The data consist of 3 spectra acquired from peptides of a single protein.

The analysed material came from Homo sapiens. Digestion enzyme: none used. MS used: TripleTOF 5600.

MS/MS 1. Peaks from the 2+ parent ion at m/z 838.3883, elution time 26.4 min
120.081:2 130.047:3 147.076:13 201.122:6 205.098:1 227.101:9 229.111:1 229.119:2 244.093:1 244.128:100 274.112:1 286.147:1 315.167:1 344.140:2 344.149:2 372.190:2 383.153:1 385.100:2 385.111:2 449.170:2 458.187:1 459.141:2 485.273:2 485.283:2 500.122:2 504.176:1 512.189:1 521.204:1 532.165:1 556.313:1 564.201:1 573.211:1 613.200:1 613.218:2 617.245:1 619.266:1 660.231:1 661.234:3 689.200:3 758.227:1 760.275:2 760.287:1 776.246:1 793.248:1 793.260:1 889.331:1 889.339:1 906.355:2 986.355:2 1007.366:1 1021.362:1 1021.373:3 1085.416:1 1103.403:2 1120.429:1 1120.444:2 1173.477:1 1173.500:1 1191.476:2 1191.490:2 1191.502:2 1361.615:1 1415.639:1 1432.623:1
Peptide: DIDNDGFEDVAIGAPQ (high)
Marked peaks: y2 (244.128) | y1 (147.076) | y2-NH3 (227.101) | a2 (201.122) | y1-NH3 (130.047) | b9 (1021.373) | b11 (1191.476) | b8 (906.355) | b10 (1120.444) | imm. F (120.081) | y4 (372.190) | DGFE internal (449.170) | b2 (229.119) | b3 (344.149) | b10-NH3 (1103.403) | y5 (485.273) | b7-NH3 (760.275) | b6-NH3 (613.218) | b5 (573.211) | b11-H2O (1173.477) | GF internal (205.098) | b4 (458.187) | y3 (315.167) | y6 (556.313) | b14 (1432.623) | b13 (1361.615) | b8-NH3 (889.331)

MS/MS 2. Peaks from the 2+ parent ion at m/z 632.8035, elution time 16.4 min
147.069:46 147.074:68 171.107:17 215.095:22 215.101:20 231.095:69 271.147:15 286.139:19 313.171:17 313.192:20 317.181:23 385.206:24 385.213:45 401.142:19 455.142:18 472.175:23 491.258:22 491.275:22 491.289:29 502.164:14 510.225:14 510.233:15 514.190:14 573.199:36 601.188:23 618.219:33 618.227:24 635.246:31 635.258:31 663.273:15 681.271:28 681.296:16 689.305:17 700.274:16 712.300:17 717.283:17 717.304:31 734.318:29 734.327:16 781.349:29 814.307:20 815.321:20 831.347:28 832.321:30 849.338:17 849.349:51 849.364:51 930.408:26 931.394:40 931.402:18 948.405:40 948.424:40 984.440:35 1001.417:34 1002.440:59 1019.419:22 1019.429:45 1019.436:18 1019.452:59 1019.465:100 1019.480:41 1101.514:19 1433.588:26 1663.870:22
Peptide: ADNNGYVDVAVGA (high)
Marked peaks: y2 (147.074) | b10-NH3 (1002.440) | b9 (948.405) | b9-NH3 (931.394) | b10-H2O (1001.417) | b6-NH3 (618.219) | b6 (635.246) | b8-NH3 (832.321) | b7 (734.318) | b8-H2O (831.347) | b9-H2O (930.408) | VDVA internal (385.206) | y4 (317.181) | b5 (472.175) | b11-NH3 (1101.514) | DVA internal (286.139) | DNNG internal (401.142) | b10 (1019.436) | b9-H2O isotope (931.402) | b5-NH3 (455.142) | b8 (849.338) | b7-NH3 (717.283)

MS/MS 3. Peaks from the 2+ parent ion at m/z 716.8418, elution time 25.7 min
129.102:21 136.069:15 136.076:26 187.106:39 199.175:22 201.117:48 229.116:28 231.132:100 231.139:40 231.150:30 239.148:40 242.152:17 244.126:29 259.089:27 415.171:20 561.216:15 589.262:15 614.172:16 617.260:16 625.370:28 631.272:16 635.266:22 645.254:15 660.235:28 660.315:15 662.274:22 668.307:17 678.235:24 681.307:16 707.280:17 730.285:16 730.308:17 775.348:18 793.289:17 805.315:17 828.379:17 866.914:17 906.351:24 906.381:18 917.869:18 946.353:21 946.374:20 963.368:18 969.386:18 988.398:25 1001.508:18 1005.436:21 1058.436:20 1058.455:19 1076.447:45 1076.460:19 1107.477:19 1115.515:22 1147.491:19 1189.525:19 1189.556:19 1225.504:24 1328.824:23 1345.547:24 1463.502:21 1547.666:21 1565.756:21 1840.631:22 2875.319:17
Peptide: IDNDGFEDVAIGAP (high)
Marked peaks: b10 (1076.447) | y2 (187.106) | y3 (244.126) | b2 (229.116) | b8 (906.351) | b6 (662.274) | b10-H2O (1058.436) | b11 (1189.525) | AIG internal (242.152) | b6-NH3 (645.254)

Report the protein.
Integrin alpha-4 (ITGA4, P13612).

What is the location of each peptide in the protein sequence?
DIDNDGFEDVAIGAPQ (377-392), IDNDGFEDVAIGAP (378-391), ADNNGYVDVAVGA (440-452).

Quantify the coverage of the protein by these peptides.
The covered part amounts to 29 of 1032 residues (3%).